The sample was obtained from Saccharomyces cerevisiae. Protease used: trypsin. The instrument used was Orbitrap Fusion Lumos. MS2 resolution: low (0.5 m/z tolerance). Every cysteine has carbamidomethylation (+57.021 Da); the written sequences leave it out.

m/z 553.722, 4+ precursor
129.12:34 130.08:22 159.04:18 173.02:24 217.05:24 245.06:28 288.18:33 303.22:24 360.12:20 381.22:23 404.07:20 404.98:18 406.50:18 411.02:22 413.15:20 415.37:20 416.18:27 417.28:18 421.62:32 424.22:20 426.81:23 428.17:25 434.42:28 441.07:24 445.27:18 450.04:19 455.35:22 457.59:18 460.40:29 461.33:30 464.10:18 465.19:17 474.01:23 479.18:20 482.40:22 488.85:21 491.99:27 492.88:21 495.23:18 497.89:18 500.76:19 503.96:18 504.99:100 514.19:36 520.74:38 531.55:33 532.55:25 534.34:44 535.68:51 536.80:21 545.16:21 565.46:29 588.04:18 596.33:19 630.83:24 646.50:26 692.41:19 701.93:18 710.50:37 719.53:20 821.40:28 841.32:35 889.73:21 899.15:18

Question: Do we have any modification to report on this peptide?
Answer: No modifications to list.

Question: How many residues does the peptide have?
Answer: Its length is 18 residues.

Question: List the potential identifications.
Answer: DGDEDDEDEENKEEEMRK (confidence 99%)

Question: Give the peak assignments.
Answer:
* 303.22 = y2
* 434.42 = y3
* 692.41 = y5
* 821.40 = y6
* 841.32 = y13²⁺
* 173.02 = b2
* 288.18 = b3
* 129.12 = y1-H2O
* 514.19 = b5-H2O